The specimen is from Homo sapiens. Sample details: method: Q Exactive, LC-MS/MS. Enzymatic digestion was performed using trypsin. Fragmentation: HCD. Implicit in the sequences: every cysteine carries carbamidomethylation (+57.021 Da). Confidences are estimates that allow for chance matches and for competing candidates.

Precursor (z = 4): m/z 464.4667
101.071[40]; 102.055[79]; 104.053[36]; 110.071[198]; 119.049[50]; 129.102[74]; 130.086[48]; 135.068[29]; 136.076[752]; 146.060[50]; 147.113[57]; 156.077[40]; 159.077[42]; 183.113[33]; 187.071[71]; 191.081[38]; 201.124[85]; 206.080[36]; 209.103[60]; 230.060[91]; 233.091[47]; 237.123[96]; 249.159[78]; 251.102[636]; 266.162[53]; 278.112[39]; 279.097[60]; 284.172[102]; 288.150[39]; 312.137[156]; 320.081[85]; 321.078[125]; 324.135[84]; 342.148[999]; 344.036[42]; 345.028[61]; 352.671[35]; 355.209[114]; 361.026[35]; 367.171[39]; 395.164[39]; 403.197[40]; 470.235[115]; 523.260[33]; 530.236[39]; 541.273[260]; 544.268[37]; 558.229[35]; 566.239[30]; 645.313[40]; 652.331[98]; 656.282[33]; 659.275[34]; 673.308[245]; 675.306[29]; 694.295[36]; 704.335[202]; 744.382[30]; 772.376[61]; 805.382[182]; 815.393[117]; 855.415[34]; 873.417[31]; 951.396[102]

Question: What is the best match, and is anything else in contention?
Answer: DYMRQAGEVTYADAHK 95%

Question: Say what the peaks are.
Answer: 101.071 -> imm. Q, 102.055 -> imm. E, 104.053 -> imm. M, 110.071 -> imm. H, 129.102 -> y(1)-H2O+, 130.086 -> y(1)-NH3+, 136.076 -> imm. Y, 147.113 -> y(1)+, 159.077 -> int(GE-CO), 183.113 -> int(VT-H2O), 187.071 -> int(GE), 201.124 -> int(VT), 209.103 -> int(AH), 251.102 -> a(2)+, 266.162 -> y(2)-H2O+, 279.097 -> b(2)+, 284.172 -> y(2)+, 288.150 -> int(MR), 352.671 -> y(6)++, 355.209 -> y(3)+, 395.164 -> int(ADAH), 403.197 -> y(7)++, 470.235 -> y(4)+, 523.260 -> y(5)-H2O+, 541.273 -> y(5)+, 566.239 -> b(4)+, 645.313 -> y(12)++, 694.295 -> b(5)+, 704.335 -> y(6)+, 805.382 -> y(7)+, 951.396 -> b(8)+

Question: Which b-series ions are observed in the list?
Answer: b2, b4, b5 and b8.

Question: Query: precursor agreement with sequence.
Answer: +0.6 ppm, based on a calculated m/z of 464.4664.